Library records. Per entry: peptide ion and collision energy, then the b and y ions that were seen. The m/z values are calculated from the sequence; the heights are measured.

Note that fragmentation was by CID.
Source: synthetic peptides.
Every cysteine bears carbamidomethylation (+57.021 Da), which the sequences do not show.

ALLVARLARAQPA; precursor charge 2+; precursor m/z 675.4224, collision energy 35
	639.904  100% = y12 2+
	582.372  52% = b11 2+
	630.899  32% = b12 2+
	482.824  28% = b9 2+
	726.426  22% = y7
	1035.679  21% = b10
	613.342  15% = y6
	298.213  14% = b3
	624.419  13% = b6
	808.540  11% = b8
	526.820  10% = y10 2+
	518.343  9% = b10 2+
	583.362  9% = y11 2+
	542.305  8% = y5
	369.255  5% = b7 2+
	737.503  5% = b7
	964.641  4% = b9
	397.281  3% = b4
	441.767  3% = y8 2+
	468.318  3% = b5
	477.286  2% = y9 2+
	882.527  2% = y8
	953.564  2% = y9
	1163.737  2% = b11
	315.166  1% = y3
	404.774  1% = b8 2+

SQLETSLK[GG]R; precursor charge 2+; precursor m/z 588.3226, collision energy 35
	960.547  100% = y7
	718.421  97% = y5
	847.463  82% = y6
	216.098  63% = b2
	559.272  58% = b5
	530.341  53% = y3
	617.373  50% = y4
	417.257  37% = y2
	480.777  34% = y7 2+
	329.182  31% = b3
	1001.526  23% = b8
	458.225  21% = b4
	175.119  12% = y1
	544.807  12% = y8 2+
	646.304  11% = b6
	759.388  6% = b7
	501.267  3% = b8 2+
	424.235  2% = y6 2+

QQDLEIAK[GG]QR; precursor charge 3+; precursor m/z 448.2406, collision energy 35
	308.680  100% = y4 2+
	365.222  82% = y5 2+
	429.743  54% = y6 2+
	616.353  53% = y4
	545.315  52% = y3
	543.799  43% = y8 2+
	273.161  40% = y3 2+
	614.278  38% = b5
	303.178  36% = y2
	486.285  21% = y7 2+
	727.362  14% = b6
	729.437  11% = y5
	175.119  10% = y1
	584.801  10% = b9 2+
	372.151  5% = b3
	607.828  5% = y9 2+
	485.235  4% = b4
	520.772  4% = b8 2+
	798.399  4% = b7
	257.124  2% = b2

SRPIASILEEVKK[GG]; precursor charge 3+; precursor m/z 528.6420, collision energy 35
	746.404  100% = y5
	725.430  97% = b7
	419.761  85% = b8 2+
	484.282  71% = b9 2+
	617.362  70% = y4
	430.248  51% = y6 2+
	488.319  47% = y3
	548.803  39% = b10 2+
	389.251  29% = y2
	612.346  27% = b6
	859.488  24% = y6
	363.219  23% = b7 2+
	838.515  23% = b8
	261.156  19% = y1
	373.706  18% = y5 2+
	598.338  15% = b11 2+
	662.385  15% = b12 2+
	670.893  9% = y11 2+
	486.790  7% = y7 2+
	1195.668  7% = b11
	244.140  6% = b2
	306.677  5% = b6 2+
	227.642  4% = b4 2+
	454.277  4% = b4
	195.129  3% = y2 2+
	309.184  3% = y4 2+
	967.557  3% = b9
	244.663  2% = y3 2+
	565.824  2% = y9 2+
	622.366  2% = y10 2+
	1096.600  2% = b10
	341.193  1% = b3

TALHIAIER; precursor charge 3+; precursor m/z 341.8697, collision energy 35
	426.259  100% = y7 2+
	461.777  19% = y8 2+
	173.092  11% = b2
	417.246  6% = y3
	488.283  5% = y4
	304.162  4% = y2
	369.716  4% = y6 2+
	601.367  4% = y5
	301.187  3% = y5 2+
	423.235  3% = b4